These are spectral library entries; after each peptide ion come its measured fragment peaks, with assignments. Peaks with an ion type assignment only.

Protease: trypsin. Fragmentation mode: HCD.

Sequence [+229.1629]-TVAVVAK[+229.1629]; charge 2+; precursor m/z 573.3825
230.169 100 intact tag
270.180 9 int. VAV
303.221 26 a1+
331.216 47 b1+
341.216 5 int. AVVA
358.263 4 y1-H2O+
376.273 34 y1+
402.289 13 a2+
430.283 35 b2+
447.310 43 y2+
473.325 16 a3+
501.320 75 b3+
546.377 47 y3+
564.380 6 prec-H2O++
600.388 64 b4+
645.444 20 y4+
699.455 27 b5+
716.481 25 y5+
770.493 10 b6+
815.551 11 y6+
How sure: 99%